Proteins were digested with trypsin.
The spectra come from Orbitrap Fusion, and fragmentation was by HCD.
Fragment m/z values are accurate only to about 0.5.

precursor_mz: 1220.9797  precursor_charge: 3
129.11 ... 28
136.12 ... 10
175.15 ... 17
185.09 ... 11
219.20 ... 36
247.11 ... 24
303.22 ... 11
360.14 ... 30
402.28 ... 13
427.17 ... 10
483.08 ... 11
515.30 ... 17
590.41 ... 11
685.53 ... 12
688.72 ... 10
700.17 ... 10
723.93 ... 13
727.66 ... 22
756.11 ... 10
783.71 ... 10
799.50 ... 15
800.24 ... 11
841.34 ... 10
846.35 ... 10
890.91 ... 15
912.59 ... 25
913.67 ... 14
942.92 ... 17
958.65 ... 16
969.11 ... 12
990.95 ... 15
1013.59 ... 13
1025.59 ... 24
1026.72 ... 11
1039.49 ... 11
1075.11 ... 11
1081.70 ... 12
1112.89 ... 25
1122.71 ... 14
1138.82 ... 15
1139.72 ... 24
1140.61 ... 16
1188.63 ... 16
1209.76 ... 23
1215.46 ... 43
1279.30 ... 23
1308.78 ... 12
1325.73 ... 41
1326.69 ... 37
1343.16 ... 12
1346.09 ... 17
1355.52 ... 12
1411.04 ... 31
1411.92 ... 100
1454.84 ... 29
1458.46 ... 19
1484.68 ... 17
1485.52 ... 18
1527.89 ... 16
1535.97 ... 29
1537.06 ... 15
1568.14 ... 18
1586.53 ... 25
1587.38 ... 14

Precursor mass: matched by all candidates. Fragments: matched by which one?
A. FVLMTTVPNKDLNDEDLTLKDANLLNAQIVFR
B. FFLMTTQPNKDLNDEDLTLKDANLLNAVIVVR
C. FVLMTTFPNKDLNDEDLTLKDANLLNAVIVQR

C

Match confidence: 99%
Annotated peaks: 175.15 (y1+); 219.20 (a2+); 247.11 (b2+); 303.22 (y2+); 360.14 (b3+); 402.28 (y3+); 515.30 (y4+); 590.41 (b10++); 685.53 (y6+); 727.66 (y13++); 799.50 (y7+); 890.91 (y16++); 912.59 (y8+); 913.67 (y8+ 13C); 1025.59 (y9+); 1026.72 (y9+ 13C); 1039.49 (b18-NH3++ or b18-H2O++); 1122.71 (y10-NH3+); 1139.72 (y10+); 1140.61 (y10+ 13C); 1308.78 (y12-NH3+); 1325.73 (y12+); 1326.69 (y12+ 13C); 1411.04 (y25++); 1484.68 (y26++)